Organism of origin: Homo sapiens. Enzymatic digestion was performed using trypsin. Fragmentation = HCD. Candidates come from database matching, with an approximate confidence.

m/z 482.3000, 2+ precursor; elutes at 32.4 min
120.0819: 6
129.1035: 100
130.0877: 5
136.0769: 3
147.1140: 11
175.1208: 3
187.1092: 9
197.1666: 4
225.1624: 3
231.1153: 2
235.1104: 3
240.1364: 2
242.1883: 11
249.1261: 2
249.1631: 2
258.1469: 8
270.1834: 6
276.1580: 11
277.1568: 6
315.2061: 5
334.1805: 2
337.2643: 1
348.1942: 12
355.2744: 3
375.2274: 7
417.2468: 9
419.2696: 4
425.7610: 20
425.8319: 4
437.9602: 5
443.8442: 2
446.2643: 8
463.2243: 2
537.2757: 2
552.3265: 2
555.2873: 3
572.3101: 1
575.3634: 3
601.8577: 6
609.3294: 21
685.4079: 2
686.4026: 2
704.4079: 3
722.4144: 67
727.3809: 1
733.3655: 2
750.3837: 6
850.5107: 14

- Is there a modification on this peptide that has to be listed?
  None.

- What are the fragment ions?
  129.1035 (y1-18); 130.0877 (y1-17); 136.0769 (immonium Y); 147.1140 (y1); 225.1624 (b2-17); 235.1104 (int(YA)); 242.1883 (b2); 249.1631 (int(LY-28)); 258.1469 (y2-18); 276.1580 (y2); 277.1568 (int(LY)); 334.1805 (int(YAV)); 337.2643 (b3-18); 348.1942 (int(LYA)); 355.2744 (b3); 375.2274 (y3); 417.2468 (y7-17(2+)); 425.7610 (y7(2+)); 446.2643 (y4); 463.2243 (int(YAVE)); 609.3294 (y5); 704.4079 (y6-18); 722.4144 (y6); 850.5107 (y7)

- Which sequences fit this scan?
  * IKLYAVEK - 99%

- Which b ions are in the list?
  b2 and b3.

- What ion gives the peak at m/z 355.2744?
  The peak at m/z 355.2744 belongs to b3, i.e. the first 3 residues (IKL), charge 1+.